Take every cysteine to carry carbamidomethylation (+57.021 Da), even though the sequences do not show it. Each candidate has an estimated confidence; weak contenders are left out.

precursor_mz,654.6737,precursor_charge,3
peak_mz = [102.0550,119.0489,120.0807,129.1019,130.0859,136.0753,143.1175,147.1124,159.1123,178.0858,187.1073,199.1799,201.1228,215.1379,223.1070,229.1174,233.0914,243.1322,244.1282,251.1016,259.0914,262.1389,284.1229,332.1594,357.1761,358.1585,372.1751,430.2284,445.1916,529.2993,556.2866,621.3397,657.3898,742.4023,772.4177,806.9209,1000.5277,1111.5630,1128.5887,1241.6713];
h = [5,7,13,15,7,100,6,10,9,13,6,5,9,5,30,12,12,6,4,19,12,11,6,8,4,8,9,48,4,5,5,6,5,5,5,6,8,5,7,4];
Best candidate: YSVEELIQDLDKVPADK
Est. probability: 0.99
Formula: C87H140N20O31
Matched intensity: 91%
Bonds covered: 12 of 16
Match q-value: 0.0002
Measured neutral mass: 1960.999 Da
Peak labels: y1 147.1124, y2 262.1389, y4 430.2284, y5 529.2993, y6 657.3898, y7 772.4177, y9 1000.5277, y10 1128.5887, y11 1241.6713, y11 2+ 621.3397, y13 2+ 742.4023, y14 2+ 806.9209, b2 251.1016, y1-H2O 129.1019, y1-NH3 130.0859, y2-H2O 244.1282, y10-NH3 1111.5630, y10-NH3 2+ 556.2866, b2-H2O 233.0914, b3-H2O 332.1594, a2 223.1070, int. SV-CO 159.1123, int. SV 187.1073, int. VE-CO 201.1228, int. EL-CO 215.1379, int. VE 229.1174, int. EL 243.1322, int. EE 259.0914, int. PAD 284.1229, int. IQD 357.1761, int. VEE 358.1585, int. EEL 372.1751, int. SVEE 445.1916, E immonium 102.0550, Y immonium 136.0753

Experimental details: Protease: trypsin. Fragmentation by HCD; spectra measured on Q Exactive HF.